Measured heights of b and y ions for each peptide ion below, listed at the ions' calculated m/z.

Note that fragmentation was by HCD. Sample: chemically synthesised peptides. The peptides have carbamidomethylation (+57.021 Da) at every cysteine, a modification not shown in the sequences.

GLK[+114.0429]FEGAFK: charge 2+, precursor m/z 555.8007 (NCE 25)
147.113 11 y1
171.113 10 b2
294.181 13 y2
365.218 4 y3
413.251 55 b3
422.240 19 y4
470.748 100 y7^2
527.290 34 y8^2
551.282 21 y5
560.319 8 b4
689.362 7 b5
698.351 94 y6
746.383 3 b6
817.420 8 b7
940.489 47 y7
964.489 8 b8

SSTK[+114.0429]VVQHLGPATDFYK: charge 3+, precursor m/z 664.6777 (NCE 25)
147.113 12 y1
175.071 16 b2
310.176 7 y2
421.208 26 y7^2
457.245 15 y3
491.259 19 b8^2
506.261 4 y9^2
518.257 11 b4
547.801 21 b9^2
572.271 3 y4
574.790 27 y10^2
576.312 32 b10^2
617.325 21 b5
638.820 15 y11^2
660.357 6 b12^2
673.319 8 y5
688.354 56 y12^2
716.394 9 b6
737.888 82 y13^2
744.356 7 y6
768.394 9 b14^2
841.409 56 y7
841.928 8 b15^2
844.452 8 b7
858.957 54 y14^2
898.430 100 y8
909.481 56 y15^2
923.460 5 b16^2
981.511 6 b8
1011.515 26 y9
1148.573 6 y10
1151.617 9 b10

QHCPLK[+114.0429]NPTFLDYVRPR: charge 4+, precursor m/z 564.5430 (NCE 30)
175.119 1 y1
266.125 4 b2
272.172 3 y2
345.706 9 y5^2
403.219 2 y6^2
421.900 15 y10^3
426.155 8 b3
439.719 3 b6^2
459.761 3 y7^2
496.740 1 b7^2
533.296 16 y8^2
540.627 1 y12^3
583.819 19 y9^2
610.672 7 y14^3
632.346 100 y10^2
636.292 12 b5
664.016 3 y15^3
689.367 36 y11^2
805.432 2 y6
810.436 5 y12^2
878.430 2 b6
918.516 2 y7

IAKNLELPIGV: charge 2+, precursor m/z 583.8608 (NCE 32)
118.086 20 y1
175.108 56 y2
185.128 10 b2
288.192 12 y3
313.223 4 b3
335.200 3 b6^2
385.245 93 y4
391.742 9 b7^2
427.266 13 b4
440.269 18 b8^2
498.329 19 y5
540.350 16 b5
669.393 47 b6
782.477 100 b7
879.530 16 b8
982.593 8 y9
992.614 14 b9
1049.635 6 b10
1053.630 5 y10